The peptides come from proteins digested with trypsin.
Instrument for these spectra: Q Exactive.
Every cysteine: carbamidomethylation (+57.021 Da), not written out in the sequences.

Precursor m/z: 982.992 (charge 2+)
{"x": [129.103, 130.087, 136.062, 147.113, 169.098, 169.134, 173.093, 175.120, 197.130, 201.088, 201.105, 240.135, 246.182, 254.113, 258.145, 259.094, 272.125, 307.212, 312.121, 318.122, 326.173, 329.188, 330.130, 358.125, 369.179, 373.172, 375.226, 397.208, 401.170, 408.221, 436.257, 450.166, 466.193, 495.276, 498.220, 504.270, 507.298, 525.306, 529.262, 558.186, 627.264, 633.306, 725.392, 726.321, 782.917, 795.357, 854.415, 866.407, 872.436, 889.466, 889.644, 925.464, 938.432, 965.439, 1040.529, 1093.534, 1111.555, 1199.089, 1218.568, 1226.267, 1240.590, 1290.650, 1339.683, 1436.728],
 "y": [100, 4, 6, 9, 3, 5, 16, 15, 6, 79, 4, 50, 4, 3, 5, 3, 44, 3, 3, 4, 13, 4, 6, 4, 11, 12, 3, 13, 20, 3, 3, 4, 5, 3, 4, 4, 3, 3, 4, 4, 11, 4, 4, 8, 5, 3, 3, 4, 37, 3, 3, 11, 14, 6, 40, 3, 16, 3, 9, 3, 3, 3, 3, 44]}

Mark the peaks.
y1-18 129.10
b2 201.09
int APA 240.14
b3 272.13
y14 1436.73
y10 1040.53
y8 872.44
b4 401.17
y11 1111.56
a2 173.09
int PVE 326.17
int PVEA 397.21
a4 373.17
b9 925.46
int PAAEEE 627.26
int EAPA 369.18
y1 147.11
int PV 197.13
int EAE 330.13
y15^2 782.92
int EK 258.15
int PV-28 169.13
b7 725.39
y4 504.27
int PAAEE 498.22
y1-17 130.09
y2 246.18
y5 633.31
b5 529.26
y12 1240.59
b11 1093.53
y3 375.23
b8 854.42
b3-18 254.11
y13 1339.68
int EAE-18 312.12
int AP 169.10
int EE 259.09

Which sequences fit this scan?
{"AEAEKPVEAPAPAAEEEVK": "confident, 99%"}

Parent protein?
Translation initiation factor 4B (NCU00457, Q7RXY7), residues 412 to 430.

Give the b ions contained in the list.
b2, b3, b4, b5, b7, b8, b9 and b11.